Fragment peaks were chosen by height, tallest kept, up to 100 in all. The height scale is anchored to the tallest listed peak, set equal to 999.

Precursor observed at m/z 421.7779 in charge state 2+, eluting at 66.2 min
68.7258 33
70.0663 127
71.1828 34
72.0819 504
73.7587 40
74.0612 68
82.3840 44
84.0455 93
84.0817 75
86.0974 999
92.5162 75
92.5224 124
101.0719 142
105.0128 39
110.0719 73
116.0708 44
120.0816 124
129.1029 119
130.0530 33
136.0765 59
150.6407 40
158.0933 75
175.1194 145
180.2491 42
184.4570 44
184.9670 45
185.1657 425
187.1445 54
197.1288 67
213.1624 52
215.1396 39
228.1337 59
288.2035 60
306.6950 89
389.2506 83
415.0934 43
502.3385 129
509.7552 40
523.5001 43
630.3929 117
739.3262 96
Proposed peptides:
- LVQLTLR | 0.95
Modifications: none
Chemical formula: C38H71N11O10
Mass error: +3.2 ppm
Intensity explained: 69%
Cleavages seen: 5 of 6
Observed mass: 841.541 Da
Order not fixed by the main ion series: L1-V2
Interpreted peaks: imm V 72.0819, imm T 74.0612, imm Q-NH3 84.0455, imm L/I 86.0974, imm Q 101.0719, y1-NH3 158.0933, y1 175.1194, a2 185.1657, int LT-CO 187.1445, int LT-H2O 197.1288, b2 213.1624, int LT 215.1396, int VQ 228.1337, y2 288.2035, y5-H2O++ 306.6950, y3 389.2506, y4 502.3385, y5 630.3929

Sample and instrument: Sample details: organism: Schmidingerella; strain: SPMC 176; material: shells; medium: artificial seawater with f/2 medium, fed Heterocapsa triquetra and Isochrysis galbana; extract: proteinase K then trypsin digest. Protein cleavage by trypsin. Spectra from Q Exactive, fragmentation method HCD.